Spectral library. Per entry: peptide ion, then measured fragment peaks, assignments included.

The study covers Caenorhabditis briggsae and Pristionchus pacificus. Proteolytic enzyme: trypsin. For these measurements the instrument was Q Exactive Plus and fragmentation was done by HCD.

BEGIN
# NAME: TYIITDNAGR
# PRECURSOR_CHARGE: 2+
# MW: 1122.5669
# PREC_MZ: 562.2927
Ion m/z | Rel. Int. % | ion
84.082 | 15 | 
85.029 | 9 | 
86.061 | 14 | 
86.097 | 100 | immonium L/I
101.071 | 9 | 
110.072 | 13 | 
120.081 | 23 | 
127.087 | 9 | 
129.103 | 27 | 
130.087 | 11 | 
134.993 | 14 | 
136.076 | 25 | immonium Y
147.113 | 15 | 
153.004 | 19 | 
173.128 | 8 | 
175.119 | 17 | y1
177.103 | 15 | 
185.165 | 13 | 
199.181 | 19 | internal II-CO
205.036 | 8 | 
213.160 | 9 | 
227.176 | 8 | internal II
237.123 | 85 | a2
239.042 | 9 | 
241.057 | 9 | 
249.160 | 8 | 
265.118 | 74 | b2
352.150 | 9 | 
378.202 | 18 | b3
400.230 | 9 | 
417.221 | 13 | y4
444.220 | 29 | 
488.294 | 11 | 
532.250 | 9 | y5
554.239 | 8 | 
599.295 | 9 | 
600.349 | 21 | 
633.295 | 53 | y6
746.380 | 59 | y7
859.462 | 51 | y8
END
Probability correct: 99%

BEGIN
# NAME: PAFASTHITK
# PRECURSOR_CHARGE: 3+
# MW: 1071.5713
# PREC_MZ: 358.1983
Ion m/z | Rel. Int. % | ion
84.082 | 45 | immonium K-NH3
86.097 | 44 | immonium L/I
102.056 | 7 | 
104.017 | 6 | 
110.072 | 64 | immonium H
120.081 | 100 | immonium F
129.102 | 28 | y1-H2O
130.087 | 19 | y1-NH3
141.102 | 69 | a2
147.113 | 26 | y1
169.097 | 49 | b2
175.119 | 6 | 
187.108 | 9 | 
191.118 | 90 | internal AF-CO
215.103 | 13 | 
219.113 | 45 | internal AF
230.150 | 5 | y2-H2O
248.160 | 19 | y2
249.655 | 18 | y4++
251.150 | 7 | internal HI
272.172 | 65 | 
294.502 | 6 | 
316.166 | 10 | b3
342.677 | 5 | 
352.196 | 6 | precursor-H2O+++
361.245 | 11 | y3
379.213 | 11 | y7++
387.203 | 7 | b4
397.182 | 7 | internal ASTH
443.742 | 6 | y8-H2O++
452.749 | 19 | y8++
488.269 | 7 | y9++
498.306 | 8 | y4
510.266 | 10 | 
599.350 | 8 | y5
611.312 | 5 | 
615.310 | 11 | 
686.384 | 31 | y6
739.405 | 5 | y7-H2O
757.421 | 44 | y7
END
Probability correct: 99%